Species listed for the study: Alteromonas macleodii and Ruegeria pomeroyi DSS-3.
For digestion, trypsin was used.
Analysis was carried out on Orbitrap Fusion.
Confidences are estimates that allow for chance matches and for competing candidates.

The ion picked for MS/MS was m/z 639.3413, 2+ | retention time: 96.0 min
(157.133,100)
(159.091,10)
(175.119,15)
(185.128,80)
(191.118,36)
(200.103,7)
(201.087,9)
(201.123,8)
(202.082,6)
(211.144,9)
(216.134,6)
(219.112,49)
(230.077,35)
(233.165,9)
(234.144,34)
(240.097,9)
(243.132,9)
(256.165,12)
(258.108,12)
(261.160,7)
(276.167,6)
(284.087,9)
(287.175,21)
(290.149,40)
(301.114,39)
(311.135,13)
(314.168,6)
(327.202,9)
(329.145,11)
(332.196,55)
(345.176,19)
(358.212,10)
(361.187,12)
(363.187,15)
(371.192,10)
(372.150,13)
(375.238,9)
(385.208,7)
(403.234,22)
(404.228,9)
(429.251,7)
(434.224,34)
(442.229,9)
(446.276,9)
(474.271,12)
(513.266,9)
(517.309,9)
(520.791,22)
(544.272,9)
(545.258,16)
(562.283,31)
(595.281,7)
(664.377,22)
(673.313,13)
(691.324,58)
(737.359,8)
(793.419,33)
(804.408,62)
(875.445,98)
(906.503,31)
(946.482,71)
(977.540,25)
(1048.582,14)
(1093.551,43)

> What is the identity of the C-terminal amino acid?
K (lysine).

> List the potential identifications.
ALFAALEQAESK
How sure: high, 99%
Also possible: none found

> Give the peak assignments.
a2 (157.133) | y8 (875.445) | b2 (185.128) | y9 (946.482) | y7 (804.408) | y6 (691.324) | b3 (332.196) | int FA (219.112) | y10 (1093.551) | int FAA (290.149) | int FA-CO (191.118) | y2 (234.144) | y4 (434.224) | y5 (562.283) | b4 (403.234) | y3-H2O (345.176) | y5-NH3 (545.258) | y3 (363.187) | y6-H2O (673.313) | int EQA-H2O (311.135) | b5 (474.271) | int EQ (258.108) | int AAL (256.165) | int EQA (329.145) | int LEQ (371.192) | a4 (375.238) | y5-H2O (544.272) | int LE (243.132) | int EQ-H2O (240.097) | a5 (446.276) | int ALEQ (442.229) | int LF-CO (233.165) | int AE (201.087) | int LF (261.160) | int QA (200.103) | int AALE (385.208) | int ALE (314.168) | y2-H2O (216.134)

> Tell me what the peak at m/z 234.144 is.
That's y2 at m/z 234.144, in other words the last 2 residues (SK), charge 1+.

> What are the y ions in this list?
y2, y3, y4, y5, y6, y7, y8, y9 and y10.

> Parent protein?
Glycine--tRNA ligase beta subunit (glyS, Q5LTQ5, Ruegeria pomeroyi), residues 658 to 669.

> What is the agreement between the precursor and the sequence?
The expected m/z is 639.3404, making the error +1.4 ppm.